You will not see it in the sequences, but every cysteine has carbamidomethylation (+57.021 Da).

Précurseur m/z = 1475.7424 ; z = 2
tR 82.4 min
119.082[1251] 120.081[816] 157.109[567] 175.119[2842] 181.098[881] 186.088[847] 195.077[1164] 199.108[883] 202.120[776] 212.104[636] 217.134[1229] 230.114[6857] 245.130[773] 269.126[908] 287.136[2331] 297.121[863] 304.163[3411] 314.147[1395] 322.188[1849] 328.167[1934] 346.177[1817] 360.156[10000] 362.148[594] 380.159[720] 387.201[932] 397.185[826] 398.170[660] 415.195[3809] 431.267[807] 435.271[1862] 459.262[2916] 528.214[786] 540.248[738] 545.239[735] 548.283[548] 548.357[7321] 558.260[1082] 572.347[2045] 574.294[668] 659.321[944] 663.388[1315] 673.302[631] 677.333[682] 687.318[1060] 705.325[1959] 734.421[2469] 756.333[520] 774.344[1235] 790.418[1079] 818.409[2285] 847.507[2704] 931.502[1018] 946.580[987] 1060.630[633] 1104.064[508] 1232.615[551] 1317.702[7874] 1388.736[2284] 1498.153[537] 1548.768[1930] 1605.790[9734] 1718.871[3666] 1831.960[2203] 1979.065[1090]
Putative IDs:
1) TQGQPFDPTFLIGCAPCNVIADILFR, 0.99
Chemical formula: C133H204N34O38S2
Precursor error: +6.3 ppm
Intensity explained: 82%
Bond coverage: 19 of 25
Protein match: Cytochrome P450 2E1 (CYP2E1, P05181)
Residues: 161-186
Species: Homo sapiens
Stretches of unproven order: T1-Q2, P5-F6, P8-F10, P16-N18
Assigned peaks:
119.082[1251](?) 120.081[816](immonium F) 157.109[567](y1-18) 175.119[2842](y1) 181.098[881](PT-18 internal) 186.088[847](QG internal) 195.077[1164](?) 199.108[883](PT internal) 202.120[776](a2) 212.104[636](b2-18) 217.134[1229](PF-28 internal) 230.114[6857](b2) 245.130[773](PF internal) 269.126[908](b3-18) 287.136[2331](b3) 297.121[863](?) 304.163[3411](?) 314.147[1395](QGQ internal) 322.188[1849](y2) 328.167[1934](PTF-18 internal) 346.177[1817](PTF internal) 360.156[10000](PFD internal) 362.148[594](?) 380.159[720](?) 387.201[932](a4) 397.185[826](b4-18) 398.170[660](b4-17) 415.195[3809](b4) 431.267[807](FLIG internal) 435.271[1862](y3) 459.262[2916](PTFL internal) 528.214[786](?) 540.248[738](?) 545.239[735](?) 548.283[548](?) 548.357[7321](y4) 558.260[1082](PFDPT internal) 572.347[2045](PTFLI internal) 574.294[668](?) 659.321[944](b6) 663.388[1315](y5) 673.302[631](?) 677.333[682](?) 687.318[1060](?) 705.325[1959](PFDPTF internal) 734.421[2469](y6) 756.333[520](b7-18) 774.344[1235](b7) 790.418[1079](?) 818.409[2285](?) 847.507[2704](y7) 931.502[1018](?) 946.580[987](y8) 1060.630[633](?) 1104.064[508](?) 1232.615[551](?) 1317.702[7874](y11) 1388.736[2284](y12) 1498.153[537](?) 1548.768[1930](y13) 1605.790[9734](y14) 1718.871[3666](y15) 1831.960[2203](y16) 1979.065[1090](?)

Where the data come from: Species sampled: Homo sapiens. Conditions of this sample: clinical group: histologically normal; time: adult; material: liver; extract: SDS-PAGE gel protein fractionation; method: gel fractionation, LTQ Orbitrap Elite; fraction: 11. Digestion of the proteins employed trypsin. How were the ions fragmented? By HCD.